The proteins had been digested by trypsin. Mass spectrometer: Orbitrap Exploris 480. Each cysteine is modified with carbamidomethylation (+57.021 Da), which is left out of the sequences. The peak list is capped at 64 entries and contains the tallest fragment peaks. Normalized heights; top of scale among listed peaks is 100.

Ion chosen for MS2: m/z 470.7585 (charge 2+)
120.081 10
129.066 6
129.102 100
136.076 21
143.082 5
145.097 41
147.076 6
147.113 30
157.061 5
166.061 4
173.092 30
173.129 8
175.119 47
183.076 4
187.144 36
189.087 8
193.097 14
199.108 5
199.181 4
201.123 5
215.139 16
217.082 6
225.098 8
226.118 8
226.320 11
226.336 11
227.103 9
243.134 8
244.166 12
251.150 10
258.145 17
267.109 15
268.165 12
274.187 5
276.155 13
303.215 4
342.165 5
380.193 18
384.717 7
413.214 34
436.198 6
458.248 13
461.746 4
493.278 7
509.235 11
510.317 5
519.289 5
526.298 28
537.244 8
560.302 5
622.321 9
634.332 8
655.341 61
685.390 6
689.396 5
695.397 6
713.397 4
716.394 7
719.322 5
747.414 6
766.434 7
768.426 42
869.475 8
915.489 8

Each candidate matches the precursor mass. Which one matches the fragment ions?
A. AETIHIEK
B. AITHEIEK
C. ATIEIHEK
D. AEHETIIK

C

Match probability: 0.99
Annotation: 147.11 y1 | 276.16 y2 | 413.21 y3 | 526.30 y4 | 655.34 y5 | 768.43 y6 | 384.72 y6(2+) | 869.48 y7 | 173.09 b2 | 129.10 y1-H2O | 258.15 y2-H2O | 268.17 b3-H2O | 145.10 a2 | 380.19 internal EIH | 493.28 internal IEIH | 509.24 internal EIHE